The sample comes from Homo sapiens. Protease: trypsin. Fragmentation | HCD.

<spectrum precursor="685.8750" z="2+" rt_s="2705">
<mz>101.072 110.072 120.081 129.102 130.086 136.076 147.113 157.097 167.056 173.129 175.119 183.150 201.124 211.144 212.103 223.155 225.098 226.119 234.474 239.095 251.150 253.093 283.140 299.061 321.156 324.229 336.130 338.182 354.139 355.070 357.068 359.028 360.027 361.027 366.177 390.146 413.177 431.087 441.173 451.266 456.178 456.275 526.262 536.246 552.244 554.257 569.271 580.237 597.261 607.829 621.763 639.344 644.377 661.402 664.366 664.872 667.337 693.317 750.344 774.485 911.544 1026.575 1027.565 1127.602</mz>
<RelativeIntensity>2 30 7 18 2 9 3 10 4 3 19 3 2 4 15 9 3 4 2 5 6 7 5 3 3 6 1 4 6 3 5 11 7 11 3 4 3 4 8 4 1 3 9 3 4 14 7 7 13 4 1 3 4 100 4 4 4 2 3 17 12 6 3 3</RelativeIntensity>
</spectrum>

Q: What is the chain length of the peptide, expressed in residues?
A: It contains 11 residues.

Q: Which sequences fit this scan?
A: [Carbamyl]-LSTDHIPILYR - 99%

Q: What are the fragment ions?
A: y1 at 175.119 | y2 at 338.182 | y3 at 451.266 | y5 at 661.402 | y6 at 774.485 | y7 at 911.544 | y7²⁺ at 456.275 | y8 at 1026.575 | y10²⁺ at 607.829 | b1 at 157.097 | b5 at 597.261 | y2-NH3 at 321.156 | y5-NH3 at 644.377 | b2-H2O at 226.119 | a1 at 129.102 | internal-IP-CO at 183.150 | internal-IP at 211.144 | internal-HI-CO at 223.155 | internal-DH-CO at 225.098 | internal-HI at 251.150 | internal-DH at 253.093 | internal-IPI at 324.229 | internal-TDH-H2O at 336.130 | internal-TDH at 354.139 | internal-DHI at 366.177 | internal-STDH at 441.173 | imm. H at 110.072 | imm. Y at 136.076

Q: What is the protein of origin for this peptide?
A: Glutamine--fructose-6-phosphate aminotransferase [isomerizing] 1 (GFPT1, Q06210), residues 217 to 227.

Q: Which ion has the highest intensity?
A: m/z 661.402 corresponds to y5, i.e. the last 5 residues (PILYR), charge 1+.

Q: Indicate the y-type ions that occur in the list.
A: y1, y2, y3, y5, y6, y7, y8 and y10.

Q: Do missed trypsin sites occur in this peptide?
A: The peptide contains none.